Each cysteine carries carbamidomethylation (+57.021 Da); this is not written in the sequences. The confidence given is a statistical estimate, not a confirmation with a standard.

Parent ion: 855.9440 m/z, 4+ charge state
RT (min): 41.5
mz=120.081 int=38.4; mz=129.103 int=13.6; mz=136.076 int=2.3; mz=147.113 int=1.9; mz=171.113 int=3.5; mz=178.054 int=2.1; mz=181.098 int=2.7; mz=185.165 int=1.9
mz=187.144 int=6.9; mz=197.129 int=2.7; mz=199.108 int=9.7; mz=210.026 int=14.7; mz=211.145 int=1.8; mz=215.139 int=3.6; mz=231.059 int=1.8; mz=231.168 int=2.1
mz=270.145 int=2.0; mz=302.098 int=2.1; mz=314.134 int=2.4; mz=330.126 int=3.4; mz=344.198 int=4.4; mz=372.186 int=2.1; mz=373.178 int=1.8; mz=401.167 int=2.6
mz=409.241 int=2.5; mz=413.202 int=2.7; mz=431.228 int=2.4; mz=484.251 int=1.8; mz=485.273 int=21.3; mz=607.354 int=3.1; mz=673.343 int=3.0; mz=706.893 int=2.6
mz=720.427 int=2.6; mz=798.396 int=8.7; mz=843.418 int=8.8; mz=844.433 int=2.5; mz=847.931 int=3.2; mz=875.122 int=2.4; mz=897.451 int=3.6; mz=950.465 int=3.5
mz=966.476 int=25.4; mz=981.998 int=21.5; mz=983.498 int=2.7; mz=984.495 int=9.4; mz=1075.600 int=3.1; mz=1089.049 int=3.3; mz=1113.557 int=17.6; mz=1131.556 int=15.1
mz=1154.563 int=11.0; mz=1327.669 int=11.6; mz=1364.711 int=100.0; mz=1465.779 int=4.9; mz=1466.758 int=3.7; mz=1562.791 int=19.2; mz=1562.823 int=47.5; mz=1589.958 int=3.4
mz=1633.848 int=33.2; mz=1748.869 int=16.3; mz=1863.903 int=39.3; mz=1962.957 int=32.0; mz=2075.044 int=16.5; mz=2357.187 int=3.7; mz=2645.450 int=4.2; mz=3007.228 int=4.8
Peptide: AGDKIPTDVSFLTLVDDAPTPLGFDDIFANKK, probability 99%
Mass error: -0.9 ppm
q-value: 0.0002
From protein: Peroxiredoxin, putative (ACA1_027750, L8HLS8)
Measured neutral mass: 3419.747 Da
Annotated peaks: y12 1364.71; y14 1562.82; y17 1863.90; immonium F 120.08; y15 1633.85; y18 1962.96; b10-H2O 966.48; y18²⁺ 982.00; b5 485.27; b11-H2O 1113.56; y16 1748.87; b11 1131.56; y1-H2O 129.10; b13-H2O 1327.67; y10 1154.56; internal PT 199.11; b10 984.50; b8 798.40; internal LT-CO 187.14; y13 1465.78; internal LT 215.14; b9 897.45; internal LG 171.11; internal VDD 330.13; y20²⁺ 1089.05; y5 607.35; b13²⁺ 673.34; internal LT-H2O 197.13; internal PTDV 413.20; internal PT-H2O 181.10; internal VDDA 401.17; y6 720.43; internal PTPL 409.24; internal PTD 314.13; y24³⁺ 875.12; internal DDA 302.10; b4 372.19; internal APT 270.15; y1 147.11; internal IP 211.15; internal DD 231.06

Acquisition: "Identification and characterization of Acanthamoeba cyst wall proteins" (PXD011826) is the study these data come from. The sample analysed here came from Acanthamoeba castellanii str. Neff. Experimental condition: strain: Neff; material: purified mature cyst walls. Digestion enzyme: trypsin.